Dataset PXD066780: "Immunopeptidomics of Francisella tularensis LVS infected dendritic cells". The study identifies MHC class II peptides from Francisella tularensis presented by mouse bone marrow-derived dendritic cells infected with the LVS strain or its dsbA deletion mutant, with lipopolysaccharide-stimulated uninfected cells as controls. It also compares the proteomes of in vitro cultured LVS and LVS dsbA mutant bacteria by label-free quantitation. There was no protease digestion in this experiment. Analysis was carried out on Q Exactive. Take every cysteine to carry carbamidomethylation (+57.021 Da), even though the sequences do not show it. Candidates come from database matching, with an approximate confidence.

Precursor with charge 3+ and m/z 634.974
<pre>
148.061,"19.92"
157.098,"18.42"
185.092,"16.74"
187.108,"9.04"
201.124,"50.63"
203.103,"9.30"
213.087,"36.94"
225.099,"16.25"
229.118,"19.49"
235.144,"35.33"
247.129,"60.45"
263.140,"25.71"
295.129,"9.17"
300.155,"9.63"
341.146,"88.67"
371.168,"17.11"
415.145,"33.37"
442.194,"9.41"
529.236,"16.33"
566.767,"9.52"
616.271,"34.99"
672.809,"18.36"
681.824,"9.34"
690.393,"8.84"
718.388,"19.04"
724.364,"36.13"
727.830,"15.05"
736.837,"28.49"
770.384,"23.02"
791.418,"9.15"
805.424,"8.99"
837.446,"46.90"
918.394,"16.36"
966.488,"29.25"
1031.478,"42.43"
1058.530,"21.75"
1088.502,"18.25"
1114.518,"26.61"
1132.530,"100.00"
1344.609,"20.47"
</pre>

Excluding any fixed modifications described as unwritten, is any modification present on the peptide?
Modifications to report: none.

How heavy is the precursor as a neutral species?
1901.900 Da, calculated as (m/z − 1.00728) × 3.

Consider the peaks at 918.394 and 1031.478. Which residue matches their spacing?
Peak-to-peak difference 113.084; matches leucine or isoleucine (L/I), residue mass 113.084.

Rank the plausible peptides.
SPDDPSRYITPDQLADL (confidence 0.99)

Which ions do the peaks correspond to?
ion	m/z
a2	157.098
b2	185.092
int. PD	213.087
y2-H2O	229.118
y2	247.129
y3-H2O	300.155
int. PDQ	341.146
b4	415.145
int. TPDQ	442.194
b10^2	566.767
b12^2	672.809
int. PSRYIT	718.388
b13-H2O^2	727.830
b13^2	736.837
b8	918.394
b9	1031.478
b10-H2O	1114.518
b10	1132.530
b12	1344.609